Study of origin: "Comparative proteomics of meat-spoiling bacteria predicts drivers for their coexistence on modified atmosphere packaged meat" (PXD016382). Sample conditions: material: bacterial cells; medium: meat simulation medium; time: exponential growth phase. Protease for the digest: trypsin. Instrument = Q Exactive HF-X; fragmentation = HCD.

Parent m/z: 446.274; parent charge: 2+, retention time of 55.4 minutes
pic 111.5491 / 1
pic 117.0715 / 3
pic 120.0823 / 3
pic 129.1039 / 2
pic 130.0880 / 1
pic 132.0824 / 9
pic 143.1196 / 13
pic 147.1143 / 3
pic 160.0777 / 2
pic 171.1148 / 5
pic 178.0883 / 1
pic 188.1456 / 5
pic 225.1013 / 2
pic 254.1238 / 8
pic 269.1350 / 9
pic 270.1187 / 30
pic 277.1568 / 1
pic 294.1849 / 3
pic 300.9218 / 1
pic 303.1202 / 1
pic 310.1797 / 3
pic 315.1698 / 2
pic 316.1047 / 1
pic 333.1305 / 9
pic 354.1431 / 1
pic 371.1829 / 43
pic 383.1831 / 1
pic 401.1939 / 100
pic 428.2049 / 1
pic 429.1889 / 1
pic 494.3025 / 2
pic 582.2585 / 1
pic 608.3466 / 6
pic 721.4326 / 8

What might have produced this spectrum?
GLINSLFK - secure, 99%

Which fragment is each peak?
147.1143 is y1, 294.1849 is y2, 494.3025 is y4, 608.3466 is y5, 721.4326 is y6, 171.1148 is b2, 129.1039 is y1-H2O, 130.0880 is y1-NH3, 277.1568 is y2-NH3, 143.1196 is a2, 120.0823 is imm F